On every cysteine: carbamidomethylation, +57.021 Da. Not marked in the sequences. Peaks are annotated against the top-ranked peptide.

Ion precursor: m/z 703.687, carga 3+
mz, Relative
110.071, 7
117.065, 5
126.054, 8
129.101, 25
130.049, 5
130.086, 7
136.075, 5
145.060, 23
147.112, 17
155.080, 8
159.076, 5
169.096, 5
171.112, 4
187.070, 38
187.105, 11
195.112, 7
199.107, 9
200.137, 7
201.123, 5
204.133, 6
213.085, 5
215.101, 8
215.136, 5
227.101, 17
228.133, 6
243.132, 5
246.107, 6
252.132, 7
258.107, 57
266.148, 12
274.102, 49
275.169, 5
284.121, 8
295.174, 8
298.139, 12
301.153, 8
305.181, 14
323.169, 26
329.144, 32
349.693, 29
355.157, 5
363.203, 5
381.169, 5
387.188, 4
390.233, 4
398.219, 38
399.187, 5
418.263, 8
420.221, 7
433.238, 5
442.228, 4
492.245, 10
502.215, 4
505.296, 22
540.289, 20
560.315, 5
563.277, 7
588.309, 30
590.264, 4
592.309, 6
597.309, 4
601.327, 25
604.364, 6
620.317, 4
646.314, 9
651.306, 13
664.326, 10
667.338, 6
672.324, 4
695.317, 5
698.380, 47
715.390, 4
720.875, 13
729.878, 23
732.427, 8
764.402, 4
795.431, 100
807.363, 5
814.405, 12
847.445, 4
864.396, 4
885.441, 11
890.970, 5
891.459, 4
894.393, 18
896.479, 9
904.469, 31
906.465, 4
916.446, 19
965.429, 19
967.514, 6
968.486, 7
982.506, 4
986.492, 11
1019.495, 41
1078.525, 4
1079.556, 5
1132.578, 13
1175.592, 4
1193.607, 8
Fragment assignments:
mz,ion
129.101,y1-H2O
130.086,y1-NH3
147.112,y1
155.080,internal PG
159.076,a2
169.096,internal AP
171.112,internal TP-CO
187.070,b2
187.105,y2-NH3
195.112,internal PP
199.107,internal TP
204.133,y2
227.101,internal PE
252.132,internal PGP
258.107,b3
266.148,internal PAP
275.169,y3
298.139,internal APE
323.169,internal APGP
329.144,b4
349.693,y8++
363.203,internal PAPP
398.219,y9++
399.187,internal PEAT
420.221,internal PGPAP
433.238,y5
492.245,internal PPAPE
563.277,internal PPAPEA
597.309,y13++
601.327,y7
651.306,b8
698.380,y8
720.875,y16-H2O++
729.878,y16++
795.431,y9
896.479,y10
916.446,b11
967.514,y11
1175.592,y13-H2O
1193.607,y13
Candidates:
#1 GEAAPGPAPPAPEATPPPASAAGK	99%
Modifications: none | Elemental formula: C93H145N25O31 | Calculated mass: 2108.0538 Da | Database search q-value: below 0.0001 | From protein: Ribosome biogenesis protein SLX9 homolog (SLX9, Q9NSI2) | Organism: Homo sapiens | Precursor neutral mass: 2108.039 Da | Order not shown by the fragments: G1-E2, P5-A8, P9-A11, P12-E13, P18-A19, S20-A21

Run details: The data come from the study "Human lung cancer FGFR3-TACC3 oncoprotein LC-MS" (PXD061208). The sample material stems from Homo sapiens. Sample details: strain: A549; material: cell lysate immunoprecipitate; extract: anti-FLAG immunoprecipitation. For digestion, trypsin was used. Mass spectrometer Orbitrap Exploris 480, fragmentation HCD.